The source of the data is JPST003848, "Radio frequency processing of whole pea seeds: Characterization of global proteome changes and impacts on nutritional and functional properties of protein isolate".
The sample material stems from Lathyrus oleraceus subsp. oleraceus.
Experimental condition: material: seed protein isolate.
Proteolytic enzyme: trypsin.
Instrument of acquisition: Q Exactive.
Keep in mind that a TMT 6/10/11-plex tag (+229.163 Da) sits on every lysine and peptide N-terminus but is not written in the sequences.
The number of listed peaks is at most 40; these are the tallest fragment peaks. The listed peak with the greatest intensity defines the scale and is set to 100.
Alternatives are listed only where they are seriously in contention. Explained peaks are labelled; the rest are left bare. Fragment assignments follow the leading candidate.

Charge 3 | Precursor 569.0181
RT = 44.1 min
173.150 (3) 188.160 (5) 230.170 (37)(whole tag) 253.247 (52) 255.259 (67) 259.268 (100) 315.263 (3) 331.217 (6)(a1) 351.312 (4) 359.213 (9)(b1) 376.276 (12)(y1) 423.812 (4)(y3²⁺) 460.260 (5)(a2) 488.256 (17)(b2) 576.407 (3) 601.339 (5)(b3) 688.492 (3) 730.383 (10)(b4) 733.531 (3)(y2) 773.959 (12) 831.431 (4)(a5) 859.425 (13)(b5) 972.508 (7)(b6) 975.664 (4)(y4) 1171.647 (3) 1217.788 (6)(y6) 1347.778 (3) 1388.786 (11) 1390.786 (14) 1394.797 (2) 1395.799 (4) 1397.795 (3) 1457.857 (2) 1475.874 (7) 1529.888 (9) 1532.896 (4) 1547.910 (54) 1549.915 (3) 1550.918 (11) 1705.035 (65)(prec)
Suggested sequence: EQ(+0.98)IEELKK [confident]
Mods: deamidation on Q2
Theoretical neutral mass: 1704.0278 Da
Share of listed intensity explained: 35%
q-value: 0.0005
Neutral mass: 1704.032 Da
Residues the ladder does not order: none